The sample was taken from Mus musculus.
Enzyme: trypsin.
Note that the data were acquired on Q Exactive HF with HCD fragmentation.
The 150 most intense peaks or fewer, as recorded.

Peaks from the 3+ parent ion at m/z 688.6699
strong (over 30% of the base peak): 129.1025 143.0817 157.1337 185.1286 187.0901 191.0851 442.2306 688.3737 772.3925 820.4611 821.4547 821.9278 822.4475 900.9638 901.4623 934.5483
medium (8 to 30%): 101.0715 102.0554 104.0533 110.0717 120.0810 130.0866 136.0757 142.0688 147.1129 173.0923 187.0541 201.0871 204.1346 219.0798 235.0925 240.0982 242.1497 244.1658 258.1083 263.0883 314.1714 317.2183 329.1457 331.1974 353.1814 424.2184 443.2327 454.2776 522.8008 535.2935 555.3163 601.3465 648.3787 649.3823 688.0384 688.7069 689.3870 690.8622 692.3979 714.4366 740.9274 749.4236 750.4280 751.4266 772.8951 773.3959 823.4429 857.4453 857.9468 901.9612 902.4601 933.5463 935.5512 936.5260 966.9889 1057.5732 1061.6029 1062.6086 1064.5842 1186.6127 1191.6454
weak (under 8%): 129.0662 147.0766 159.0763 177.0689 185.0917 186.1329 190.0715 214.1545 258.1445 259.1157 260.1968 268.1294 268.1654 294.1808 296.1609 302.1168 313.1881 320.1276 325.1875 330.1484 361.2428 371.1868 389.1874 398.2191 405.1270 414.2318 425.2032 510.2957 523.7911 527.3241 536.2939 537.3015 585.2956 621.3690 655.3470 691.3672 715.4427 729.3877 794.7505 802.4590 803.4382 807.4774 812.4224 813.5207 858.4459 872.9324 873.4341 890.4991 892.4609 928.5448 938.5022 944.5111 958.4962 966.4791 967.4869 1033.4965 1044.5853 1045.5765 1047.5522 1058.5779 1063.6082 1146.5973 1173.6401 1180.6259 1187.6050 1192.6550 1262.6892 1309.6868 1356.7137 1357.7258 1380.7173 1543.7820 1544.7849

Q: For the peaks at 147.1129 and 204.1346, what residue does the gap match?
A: The two peaks differ by 57.0217; this matches glycine (G), residue mass 57.0215.

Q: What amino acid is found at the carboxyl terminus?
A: Residue: lysine (K).

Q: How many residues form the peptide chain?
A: Length: 19 residues.

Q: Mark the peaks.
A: y1 +K (147.1129), y2 +G (204.1346), y3 +I (317.2183), y4 +H (454.2776), y5 +F (601.3465), y6 +L (714.4366), y9 +EDV (1057.5732), y10 +E (1186.6127), y12 +GL (1356.7137), y13(2+) +T (729.3877), y14 +S (1544.7849), y16(2+) +CP (872.9324), b2 +SM (219.0798), b3 +T (320.1276), y1-H2O (129.1025), y1-NH3 (130.0866), y10-NH3(2+) (585.2956), y15-H2O(2+) (812.4224), b3-H2O (302.1168), b4-H2O (405.1270), a2 (191.0851), immonium E (102.0554), immonium M (104.0533), immonium H (110.0717), immonium F (120.0810), y6 M+1 (715.4427), y16(2+) M+1 (873.4341), y9 M+1 (1058.5779), y12 M+1 (1357.7258)

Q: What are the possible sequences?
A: SMTCPSTGLEEDVLFHIGK
Conf.: 90%
Other possibilities: none
Looks chimeric with: LAEQIATLCATLK [z=2] - b2 (185.1286), y2 (260.1968), b3 (314.1714), y3 (361.2428), b4 (442.2306), y5 (535.2935), b5 (555.3163), y6 (648.3787), y7 (749.4236), y8 (820.4611), y9 (933.5463), y10 (1061.6029)